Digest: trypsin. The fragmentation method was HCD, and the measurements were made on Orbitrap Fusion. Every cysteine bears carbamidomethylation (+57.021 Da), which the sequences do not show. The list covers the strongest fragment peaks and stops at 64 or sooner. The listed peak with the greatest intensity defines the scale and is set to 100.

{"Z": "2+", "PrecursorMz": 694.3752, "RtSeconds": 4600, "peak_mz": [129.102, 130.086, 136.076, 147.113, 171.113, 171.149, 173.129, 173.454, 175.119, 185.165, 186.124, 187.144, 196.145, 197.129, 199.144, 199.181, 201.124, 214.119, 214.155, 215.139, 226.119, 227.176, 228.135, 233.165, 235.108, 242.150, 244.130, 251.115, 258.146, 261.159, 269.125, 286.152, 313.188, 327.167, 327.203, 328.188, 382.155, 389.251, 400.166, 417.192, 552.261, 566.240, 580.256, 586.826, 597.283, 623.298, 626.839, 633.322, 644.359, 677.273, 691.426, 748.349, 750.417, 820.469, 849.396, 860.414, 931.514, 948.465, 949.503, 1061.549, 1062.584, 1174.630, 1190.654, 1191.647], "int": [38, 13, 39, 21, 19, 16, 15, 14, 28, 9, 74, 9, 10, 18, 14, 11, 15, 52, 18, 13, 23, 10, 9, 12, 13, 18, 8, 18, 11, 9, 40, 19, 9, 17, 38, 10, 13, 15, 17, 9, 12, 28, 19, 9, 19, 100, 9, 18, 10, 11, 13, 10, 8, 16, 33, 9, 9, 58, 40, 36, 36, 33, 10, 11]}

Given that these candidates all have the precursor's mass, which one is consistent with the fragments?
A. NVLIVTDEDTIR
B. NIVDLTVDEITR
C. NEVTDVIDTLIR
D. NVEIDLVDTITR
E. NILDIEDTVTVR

A, i.e. NVLIVTDEDTIR.

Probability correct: 99%
Labelled peaks: 175.119 y1, 186.124 a2, 214.119 b2, 327.203 b3, 389.251 y3, 633.322 y5, 748.349 y6, 849.396 y7, 948.465 y8, 1061.549 y9, 1174.630 y10
Probable co-eluting peptide: TPQIEEFIQKR, charge 2, m/z 694.88; its peaks: 327.167 b3, 691.426 y5, 820.469 y6, 1190.654 y9